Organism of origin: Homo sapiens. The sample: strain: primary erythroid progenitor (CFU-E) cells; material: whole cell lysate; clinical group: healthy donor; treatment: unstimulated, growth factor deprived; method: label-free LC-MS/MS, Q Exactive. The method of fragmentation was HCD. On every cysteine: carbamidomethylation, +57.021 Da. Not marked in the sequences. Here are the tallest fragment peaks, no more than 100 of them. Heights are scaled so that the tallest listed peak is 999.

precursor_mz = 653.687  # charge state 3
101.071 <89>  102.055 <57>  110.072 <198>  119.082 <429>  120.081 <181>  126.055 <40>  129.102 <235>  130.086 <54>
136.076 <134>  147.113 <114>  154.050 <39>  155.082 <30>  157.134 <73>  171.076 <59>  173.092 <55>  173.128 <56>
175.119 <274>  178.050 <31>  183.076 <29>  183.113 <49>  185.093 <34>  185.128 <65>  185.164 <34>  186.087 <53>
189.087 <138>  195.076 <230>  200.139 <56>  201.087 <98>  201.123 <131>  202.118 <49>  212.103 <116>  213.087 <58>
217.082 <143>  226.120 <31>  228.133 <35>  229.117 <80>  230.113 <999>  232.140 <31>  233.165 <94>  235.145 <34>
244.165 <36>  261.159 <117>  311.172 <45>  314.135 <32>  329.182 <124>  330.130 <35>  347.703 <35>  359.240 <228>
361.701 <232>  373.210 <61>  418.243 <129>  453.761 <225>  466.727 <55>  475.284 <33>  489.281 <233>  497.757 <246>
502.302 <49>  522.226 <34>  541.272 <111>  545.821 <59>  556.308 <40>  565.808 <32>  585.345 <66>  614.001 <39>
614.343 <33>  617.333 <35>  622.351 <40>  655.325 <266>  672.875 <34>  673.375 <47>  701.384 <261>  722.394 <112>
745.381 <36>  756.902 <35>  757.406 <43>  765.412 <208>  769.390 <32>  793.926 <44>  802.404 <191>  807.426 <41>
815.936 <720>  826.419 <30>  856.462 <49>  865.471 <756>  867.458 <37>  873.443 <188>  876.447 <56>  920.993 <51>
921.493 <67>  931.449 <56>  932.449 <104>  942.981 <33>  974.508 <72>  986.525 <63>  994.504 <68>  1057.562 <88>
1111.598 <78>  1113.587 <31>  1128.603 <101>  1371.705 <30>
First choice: TQVTQGTIRPAANFDAIR - firm, 99%
PTMs: none
Formula: C84H139N27O27
Intensity explained: 46%
Protein match: Annexin A7 (ANXA7, P20073)
Protein's organism: Homo sapiens
Observed mass: 1958.039 Da
Fragment assignments:
ion	m/z
imm Q	101.071
imm F	120.081
int. AI-CO	157.134
int. VT-CO	173.128
y1	175.119
int. VT-H2O	183.113
int. AI	185.128
int. QG	186.087
int. QV-CO	200.139
int. VT	201.123
a2	202.118
b2-H2O	212.103
b2-NH3	213.087
int. QV	228.133
b2	230.113
y5++	311.172
b3	329.182
y3	359.240
y10++	565.808
y11++	622.351
y12++	672.875
y12++ isotope	673.375
y13++	701.384
y14-NH3++	756.902
y14-NH3++ isotope	757.406
y14++	765.412
y15-NH3++	807.426
y15++	815.936
y16-H2O++	856.462
y16++	865.471
y17-NH3++	920.993
y17-NH3++ isotope	921.493
y9	974.508
y10-NH3	1113.587